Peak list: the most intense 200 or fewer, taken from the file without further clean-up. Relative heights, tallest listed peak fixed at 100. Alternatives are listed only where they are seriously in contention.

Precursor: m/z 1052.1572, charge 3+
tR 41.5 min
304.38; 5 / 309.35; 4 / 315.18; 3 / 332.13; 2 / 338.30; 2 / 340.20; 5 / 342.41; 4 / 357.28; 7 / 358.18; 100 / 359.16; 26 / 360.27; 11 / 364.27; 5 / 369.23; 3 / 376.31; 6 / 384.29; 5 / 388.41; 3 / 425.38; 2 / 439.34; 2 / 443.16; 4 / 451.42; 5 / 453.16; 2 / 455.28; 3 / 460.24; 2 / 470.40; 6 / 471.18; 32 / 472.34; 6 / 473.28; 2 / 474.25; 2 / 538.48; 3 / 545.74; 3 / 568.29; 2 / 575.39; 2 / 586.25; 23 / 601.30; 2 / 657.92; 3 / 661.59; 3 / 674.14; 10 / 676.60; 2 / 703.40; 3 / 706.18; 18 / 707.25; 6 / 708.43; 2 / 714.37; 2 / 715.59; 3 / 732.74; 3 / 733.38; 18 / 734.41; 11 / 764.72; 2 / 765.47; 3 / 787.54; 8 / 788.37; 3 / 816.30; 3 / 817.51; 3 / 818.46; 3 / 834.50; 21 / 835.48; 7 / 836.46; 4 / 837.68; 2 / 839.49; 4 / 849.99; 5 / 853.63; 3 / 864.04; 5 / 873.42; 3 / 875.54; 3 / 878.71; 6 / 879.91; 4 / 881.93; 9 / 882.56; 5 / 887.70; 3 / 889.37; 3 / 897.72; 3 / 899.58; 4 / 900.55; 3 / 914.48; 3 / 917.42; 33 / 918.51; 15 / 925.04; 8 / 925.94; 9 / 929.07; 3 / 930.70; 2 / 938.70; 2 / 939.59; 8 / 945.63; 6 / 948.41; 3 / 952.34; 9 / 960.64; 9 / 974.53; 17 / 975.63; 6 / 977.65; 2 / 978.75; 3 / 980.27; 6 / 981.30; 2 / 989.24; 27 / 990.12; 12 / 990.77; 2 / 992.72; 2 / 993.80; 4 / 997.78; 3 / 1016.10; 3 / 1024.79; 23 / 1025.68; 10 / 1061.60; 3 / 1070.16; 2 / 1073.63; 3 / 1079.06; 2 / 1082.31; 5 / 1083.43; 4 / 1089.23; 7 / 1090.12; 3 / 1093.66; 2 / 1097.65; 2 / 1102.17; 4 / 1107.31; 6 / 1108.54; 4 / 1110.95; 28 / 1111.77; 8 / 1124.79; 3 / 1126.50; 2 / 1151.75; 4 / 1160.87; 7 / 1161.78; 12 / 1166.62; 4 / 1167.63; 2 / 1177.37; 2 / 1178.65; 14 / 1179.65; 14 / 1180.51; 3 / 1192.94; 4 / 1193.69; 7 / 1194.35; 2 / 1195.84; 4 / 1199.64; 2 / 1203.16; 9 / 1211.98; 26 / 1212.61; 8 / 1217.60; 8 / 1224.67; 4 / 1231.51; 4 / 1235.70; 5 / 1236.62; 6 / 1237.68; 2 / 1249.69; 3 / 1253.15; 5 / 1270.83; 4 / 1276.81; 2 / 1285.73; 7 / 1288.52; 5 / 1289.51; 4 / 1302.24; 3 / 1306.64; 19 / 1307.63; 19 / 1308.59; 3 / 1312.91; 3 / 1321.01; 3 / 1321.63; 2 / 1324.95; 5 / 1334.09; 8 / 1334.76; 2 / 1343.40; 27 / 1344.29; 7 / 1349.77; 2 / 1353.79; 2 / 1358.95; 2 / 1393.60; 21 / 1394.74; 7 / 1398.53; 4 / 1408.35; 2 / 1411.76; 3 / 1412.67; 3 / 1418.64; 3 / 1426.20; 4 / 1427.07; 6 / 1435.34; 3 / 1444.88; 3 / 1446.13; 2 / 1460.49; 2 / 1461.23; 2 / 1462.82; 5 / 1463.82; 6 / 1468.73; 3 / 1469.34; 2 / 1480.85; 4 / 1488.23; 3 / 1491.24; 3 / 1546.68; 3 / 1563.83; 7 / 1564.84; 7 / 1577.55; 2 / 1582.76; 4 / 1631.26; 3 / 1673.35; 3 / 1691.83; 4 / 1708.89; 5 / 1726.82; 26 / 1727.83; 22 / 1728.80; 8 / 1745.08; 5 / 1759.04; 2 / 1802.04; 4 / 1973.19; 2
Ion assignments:
mz,ion
340.20,b3-H2O
358.18,b3
359.16,b3 13C
451.42,y1
471.18,b4
472.34,b4 13C
568.29,b5-H2O
586.25,b5
706.18,y9++
733.38,b6
734.41,b6 13C
787.54,y10++
834.50,b7
835.48,b7 13C
878.71,y5
917.42,b8-H2O
918.51,b8-H2O 13C
960.64,y14++
974.53,b9-H2O
975.63,b9-H2O 13C
989.24,y15++
1024.79,y16++
1110.95,y18++
1166.62,y7
1167.63,y7 13C
1178.65,b11
1211.98,y20++
1217.60,b12-H2O
1306.64,b13
1307.63,b13 13C
1393.60,b14
1394.74,b14 13C
1726.82,b17-H2O
1727.83,b17-H2O 13C
Peptide matches:
1) [Acetyl]-ADEIDFTTGDAGASSTYPM[Oxidation]QC[Carbamidomethyl]SALRK[iTRAQ8plex] | 99%
Molecular formula: C125[13C]7H208N35[15N]O49S2
Theoretical neutral mass: 3153.4537 Da
Share of listed intensity explained: 47%
Backbone bonds with an ion: 16 of 25
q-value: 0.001
Source protein: Eukaryotic translation initiation factor 5A (Eif5a2, G3V7J7)
Neutral mass: 3153.450 Da
Stretches of unproven order: A1-E3, G9-D10, S15-T16, P18-M19, Q20-C21, S22-R25

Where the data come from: The sample was obtained from Rattus rattus. Sample details: material: INS-1E insulinoma cells; strain: INS-1E. Protein cleavage by trypsin. Measured on LTQ Orbitrap Velos (CID). Fragments were measured at unit resolution, so match them within 0.5 m/z.